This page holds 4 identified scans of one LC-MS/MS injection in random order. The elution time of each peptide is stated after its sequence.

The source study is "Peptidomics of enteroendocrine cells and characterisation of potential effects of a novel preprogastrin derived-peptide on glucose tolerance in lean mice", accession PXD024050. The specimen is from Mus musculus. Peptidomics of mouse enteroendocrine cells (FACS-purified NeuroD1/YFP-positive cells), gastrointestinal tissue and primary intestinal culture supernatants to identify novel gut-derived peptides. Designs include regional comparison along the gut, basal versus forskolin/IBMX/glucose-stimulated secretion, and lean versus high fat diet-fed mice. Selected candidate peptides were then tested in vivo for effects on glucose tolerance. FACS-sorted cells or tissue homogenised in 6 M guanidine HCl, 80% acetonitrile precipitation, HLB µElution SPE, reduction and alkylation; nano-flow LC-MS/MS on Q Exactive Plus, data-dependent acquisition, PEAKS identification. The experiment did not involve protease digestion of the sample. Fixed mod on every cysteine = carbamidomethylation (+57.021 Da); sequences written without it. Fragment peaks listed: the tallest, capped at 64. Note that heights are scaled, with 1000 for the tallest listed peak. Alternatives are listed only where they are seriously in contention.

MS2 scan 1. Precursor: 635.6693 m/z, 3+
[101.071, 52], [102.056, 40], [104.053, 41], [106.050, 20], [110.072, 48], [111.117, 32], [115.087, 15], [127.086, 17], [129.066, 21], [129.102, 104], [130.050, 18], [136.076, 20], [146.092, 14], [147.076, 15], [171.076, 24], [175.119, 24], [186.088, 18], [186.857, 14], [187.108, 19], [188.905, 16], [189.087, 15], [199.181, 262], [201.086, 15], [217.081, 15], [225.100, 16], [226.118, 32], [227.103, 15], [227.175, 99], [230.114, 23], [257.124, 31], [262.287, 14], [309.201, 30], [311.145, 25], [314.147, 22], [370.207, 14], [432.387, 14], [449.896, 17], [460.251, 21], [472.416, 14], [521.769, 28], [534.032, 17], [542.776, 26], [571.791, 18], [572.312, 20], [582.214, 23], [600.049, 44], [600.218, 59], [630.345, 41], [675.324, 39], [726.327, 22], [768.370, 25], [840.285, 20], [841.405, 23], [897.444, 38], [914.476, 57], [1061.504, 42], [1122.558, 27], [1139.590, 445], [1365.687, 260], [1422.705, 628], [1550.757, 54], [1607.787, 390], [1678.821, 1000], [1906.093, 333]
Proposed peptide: LIAGQGPEPQPSNRPTSR 0.99
Annotation:
[101.071, 52] imm Q, [102.056, 40] imm E, [104.053, 41] ?, [106.050, 20] ?, [110.072, 48] ?, [111.117, 32] ?, [115.087, 15] ?, [127.086, 17] ?, [129.066, 21] internal AG, [129.102, 104] ?, [130.050, 18] ?, [136.076, 20] ?, [146.092, 14] ?, [147.076, 15] ?, [171.076, 24] internal TS-H2O, [175.119, 24] y1, [186.088, 18] internal GQ, [186.857, 14] ?, [187.108, 19] ?, [188.905, 16] ?, [189.087, 15] internal TS, [199.181, 262] a2, [201.086, 15] ?, [217.081, 15] ?, [225.100, 16] ?, [226.118, 32] internal PQ, [227.103, 15] internal PE, [227.175, 99] b2, [230.114, 23] ?, [257.124, 31] internal AGQ, [262.287, 14] ?, [309.201, 30] ?, [311.145, 25] ?, [314.147, 22] internal AGQG, [370.207, 14] internal IAGQ, [432.387, 14] ?, [449.896, 17] ?, [460.251, 21] y4, [472.416, 14] ?, [521.769, 28] y9 2+, [534.032, 17] ?, [542.776, 26] ?, [571.791, 18] ?, [572.312, 20] ?, [582.214, 23] ?, [600.049, 44] ?, [600.218, 59] ?, [630.345, 41] ?, [675.324, 39] ?, [726.327, 22] ?, [768.370, 25] ?, [840.285, 20] ?, [841.405, 23] ?, [897.444, 38] y8-NH3, [914.476, 57] y8, [1061.504, 42] ?, [1122.558, 27] y10-NH3, [1139.590, 445] y10, [1365.687, 260] y12, [1422.705, 628] y13, [1550.757, 54] y14, [1607.787, 390] y15, [1678.821, 1000] y16, [1906.093, 333] ?
tR = 29.0 min

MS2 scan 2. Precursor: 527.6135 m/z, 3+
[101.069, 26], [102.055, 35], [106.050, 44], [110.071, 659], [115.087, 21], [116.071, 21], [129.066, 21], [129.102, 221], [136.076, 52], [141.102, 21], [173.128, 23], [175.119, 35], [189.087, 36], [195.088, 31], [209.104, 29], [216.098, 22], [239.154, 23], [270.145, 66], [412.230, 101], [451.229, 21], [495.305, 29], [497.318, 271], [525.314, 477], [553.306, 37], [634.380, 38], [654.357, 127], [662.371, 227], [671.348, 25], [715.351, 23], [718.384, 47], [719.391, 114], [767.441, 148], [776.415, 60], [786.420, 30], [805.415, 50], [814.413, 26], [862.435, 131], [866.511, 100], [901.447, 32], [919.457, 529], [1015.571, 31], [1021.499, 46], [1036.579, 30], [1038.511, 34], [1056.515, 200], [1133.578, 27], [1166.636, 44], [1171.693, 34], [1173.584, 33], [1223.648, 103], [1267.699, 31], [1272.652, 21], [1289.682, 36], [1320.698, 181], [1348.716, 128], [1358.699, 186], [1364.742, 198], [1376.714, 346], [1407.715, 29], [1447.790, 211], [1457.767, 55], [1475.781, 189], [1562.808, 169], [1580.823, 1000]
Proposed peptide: RAPSIHGGSGGRGVSVS 0.99
Annotation:
[101.069, 26] ?, [102.055, 35] ?, [106.050, 44] y1, [110.071, 659] imm H, [115.087, 21] ?, [116.071, 21] ?, [129.066, 21] ?, [129.102, 221] ?, [136.076, 52] ?, [141.102, 21] ?, [173.128, 23] ?, [175.119, 35] ?, [189.087, 36] ?, [195.088, 31] internal HG, [209.104, 29] ?, [216.098, 22] ?, [239.154, 23] ?, [270.145, 66] ?, [412.230, 101] b4, [451.229, 21] y11-H2O 2+, [495.305, 29] ?, [497.318, 271] a5, [525.314, 477] b5, [553.306, 37] ?, [634.380, 38] a6, [654.357, 127] ?, [662.371, 227] b6, [671.348, 25] ?, [715.351, 23] ?, [718.384, 47] y8, [719.391, 114] b7, [767.441, 148] ?, [776.415, 60] b8, [786.420, 30] ?, [805.415, 50] y9, [814.413, 26] ?, [862.435, 131] y10, [866.511, 100] ?, [901.447, 32] y11-H2O, [919.457, 529] y11, [1015.571, 31] ?, [1021.499, 46] ?, [1036.579, 30] ?, [1038.511, 34] y12-H2O, [1056.515, 200] y12, [1133.578, 27] ?, [1166.636, 44] ?, [1171.693, 34] ?, [1173.584, 33] b13-NH3, [1223.648, 103] ?, [1267.699, 31] ?, [1272.652, 21] b14-NH3, [1289.682, 36] b14, [1320.698, 181] ?, [1348.716, 128] a15, [1358.699, 186] b15-H2O, [1364.742, 198] ?, [1376.714, 346] b15, [1407.715, 29] ?, [1447.790, 211] a16, [1457.767, 55] b16-H2O, [1475.781, 189] b16, [1562.808, 169] ?, [1580.823, 1000] precursor
tR = 32.2 min

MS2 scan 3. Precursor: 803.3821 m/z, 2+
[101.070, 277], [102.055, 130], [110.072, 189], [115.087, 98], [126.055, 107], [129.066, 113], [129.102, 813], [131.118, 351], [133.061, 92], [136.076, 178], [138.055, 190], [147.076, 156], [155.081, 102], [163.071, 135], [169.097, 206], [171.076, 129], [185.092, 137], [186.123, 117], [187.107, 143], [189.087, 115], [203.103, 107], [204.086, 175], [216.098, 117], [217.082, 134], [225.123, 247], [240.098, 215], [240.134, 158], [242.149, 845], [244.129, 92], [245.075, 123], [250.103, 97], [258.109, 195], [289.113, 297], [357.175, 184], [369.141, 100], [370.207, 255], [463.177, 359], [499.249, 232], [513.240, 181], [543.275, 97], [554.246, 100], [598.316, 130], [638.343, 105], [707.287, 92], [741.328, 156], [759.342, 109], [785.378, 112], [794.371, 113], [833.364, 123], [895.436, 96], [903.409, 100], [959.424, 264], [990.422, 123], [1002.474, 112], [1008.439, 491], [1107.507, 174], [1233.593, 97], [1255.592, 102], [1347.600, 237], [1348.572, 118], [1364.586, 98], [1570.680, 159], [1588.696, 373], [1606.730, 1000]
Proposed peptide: IQQEVGKLEDDTSGS 0.99
Annotation:
[101.070, 277] imm Q, [102.055, 130] imm E, [110.072, 189] ?, [115.087, 98] ?, [126.055, 107] ?, [129.066, 113] ?, [129.102, 813] ?, [131.118, 351] ?, [133.061, 92] ?, [136.076, 178] ?, [138.055, 190] ?, [147.076, 156] ?, [155.081, 102] ?, [163.071, 135] y2, [169.097, 206] ?, [171.076, 129] ?, [185.092, 137] ?, [186.123, 117] ?, [187.107, 143] ?, [189.087, 115] ?, [203.103, 107] ?, [204.086, 175] ?, [216.098, 117] ?, [217.082, 134] ?, [225.123, 247] b2-NH3, [240.098, 215] ?, [240.134, 158] ?, [242.149, 845] b2, [244.129, 92] ?, [245.075, 123] ?, [250.103, 97] y3, [258.109, 195] ?, [289.113, 297] ?, [357.175, 184] internal QEV, [369.141, 100] ?, [370.207, 255] b3, [463.177, 359] ?, [499.249, 232] b4, [513.240, 181] ?, [543.275, 97] ?, [554.246, 100] ?, [598.316, 130] b5, [638.343, 105] ?, [707.287, 92] ?, [741.328, 156] ?, [759.342, 109] ?, [785.378, 112] ?, [794.371, 113] precursor-H2O 2+, [833.364, 123] ?, [895.436, 96] ?, [903.409, 100] ?, [959.424, 264] ?, [990.422, 123] y10-H2O, [1002.474, 112] ?, [1008.439, 491] y10, [1107.507, 174] y11, [1233.593, 97] ?, [1255.592, 102] ?, [1347.600, 237] y13-NH3, [1348.572, 118] ?, [1364.586, 98] ?, [1570.680, 159] ?, [1588.696, 373] ?, [1606.730, 1000] ?
tR = 34.7 min

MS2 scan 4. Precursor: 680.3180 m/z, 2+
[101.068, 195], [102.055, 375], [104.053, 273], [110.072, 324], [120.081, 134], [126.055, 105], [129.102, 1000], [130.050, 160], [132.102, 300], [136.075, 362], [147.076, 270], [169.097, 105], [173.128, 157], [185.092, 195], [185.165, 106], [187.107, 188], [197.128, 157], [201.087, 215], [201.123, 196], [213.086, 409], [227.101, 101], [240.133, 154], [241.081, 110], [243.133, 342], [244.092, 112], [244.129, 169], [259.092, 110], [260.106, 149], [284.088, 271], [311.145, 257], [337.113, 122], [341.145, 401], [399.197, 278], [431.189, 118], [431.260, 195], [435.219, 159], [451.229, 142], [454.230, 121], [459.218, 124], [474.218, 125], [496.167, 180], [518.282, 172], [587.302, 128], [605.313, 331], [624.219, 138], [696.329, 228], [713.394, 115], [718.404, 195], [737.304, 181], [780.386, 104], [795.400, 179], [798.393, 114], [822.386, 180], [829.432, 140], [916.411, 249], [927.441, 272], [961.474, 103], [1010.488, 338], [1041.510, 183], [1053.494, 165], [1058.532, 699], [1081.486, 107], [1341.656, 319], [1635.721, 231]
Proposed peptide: EGDPDQLSKEEL 0.99
Annotation:
[101.068, 195] ?, [102.055, 375] a1, [104.053, 273] ?, [110.072, 324] ?, [120.081, 134] ?, [126.055, 105] ?, [129.102, 1000] ?, [130.050, 160] ?, [132.102, 300] y1, [136.075, 362] ?, [147.076, 270] ?, [169.097, 105] ?, [173.128, 157] ?, [185.092, 195] ?, [185.165, 106] ?, [187.107, 188] ?, [197.128, 157] ?, [201.087, 215] ?, [201.123, 196] ?, [213.086, 409] ?, [227.101, 101] ?, [240.133, 154] ?, [241.081, 110] ?, [243.133, 342] y2-H2O, [244.092, 112] ?, [244.129, 169] ?, [259.092, 110] ?, [260.106, 149] ?, [284.088, 271] b3-H2O, [311.145, 257] ?, [337.113, 122] ?, [341.145, 401] internal PDQ, [399.197, 278] ?, [431.189, 118] ?, [431.260, 195] ?, [435.219, 159] ?, [451.229, 142] ?, [454.230, 121] internal PDQL, [459.218, 124] ?, [474.218, 125] internal SKEE, [496.167, 180] b5-H2O, [518.282, 172] y4, [587.302, 128] y5-H2O, [605.313, 331] y5, [624.219, 138] b6-H2O, [696.329, 228] ?, [713.394, 115] ?, [718.404, 195] y6, [737.304, 181] b7-H2O, [780.386, 104] ?, [795.400, 179] ?, [798.393, 114] ?, [822.386, 180] ?, [829.432, 140] y7-NH3, [916.411, 249] ?, [927.441, 272] ?, [961.474, 103] y8, [1010.488, 338] ?, [1041.510, 183] y9-NH3, [1053.494, 165] ?, [1058.532, 699] y9, [1081.486, 107] b10-H2O, [1341.656, 319] ?, [1635.721, 231] ?
tR = 39.5 min